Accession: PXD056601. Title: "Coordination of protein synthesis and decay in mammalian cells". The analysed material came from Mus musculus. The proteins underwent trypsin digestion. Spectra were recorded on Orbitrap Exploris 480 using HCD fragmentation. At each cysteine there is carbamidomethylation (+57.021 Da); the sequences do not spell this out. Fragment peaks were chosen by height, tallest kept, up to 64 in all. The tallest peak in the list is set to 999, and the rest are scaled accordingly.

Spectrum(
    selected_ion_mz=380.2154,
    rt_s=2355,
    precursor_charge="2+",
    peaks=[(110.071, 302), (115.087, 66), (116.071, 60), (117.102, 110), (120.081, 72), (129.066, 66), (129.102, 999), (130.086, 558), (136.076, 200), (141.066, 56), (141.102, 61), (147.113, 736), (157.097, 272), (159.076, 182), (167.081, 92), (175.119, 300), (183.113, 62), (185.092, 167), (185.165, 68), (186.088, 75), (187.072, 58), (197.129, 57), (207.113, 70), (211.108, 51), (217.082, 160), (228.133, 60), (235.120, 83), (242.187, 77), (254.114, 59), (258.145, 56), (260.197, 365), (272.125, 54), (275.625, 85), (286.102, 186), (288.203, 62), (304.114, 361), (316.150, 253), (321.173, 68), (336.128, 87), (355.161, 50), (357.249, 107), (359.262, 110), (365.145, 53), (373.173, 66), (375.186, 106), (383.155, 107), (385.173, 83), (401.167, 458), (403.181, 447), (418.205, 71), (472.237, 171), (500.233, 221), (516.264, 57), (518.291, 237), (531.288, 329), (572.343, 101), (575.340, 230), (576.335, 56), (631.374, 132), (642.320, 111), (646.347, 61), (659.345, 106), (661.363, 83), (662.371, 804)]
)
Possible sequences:
1) PSSEVIK (0.99)
Calculated monoisotopic mass: 758.4174 Da | Intensity explained: 61% | Bonds covered: 6 of 6 | Source protein: ELAV-like protein 1 (Elavl1, P70372) | Observed mass: 758.416 Da | Order not fixed by the main ion series: none
Peak identities:
129.102: y1-H2O
130.086: y1-NH3
147.113: y1
157.097: a2
167.081: b2-H2O
185.092: b2
242.187: y2-H2O
254.114: b3-H2O
260.197: y2
272.125: b3
286.102: int SSE-H2O
304.114: int SSE
316.150: int SEV
359.262: y3
373.173: a4
383.155: b4-H2O
401.167: b4
403.181: int SSEV
472.237: a5
500.233: b5
575.340: y5
662.371: y6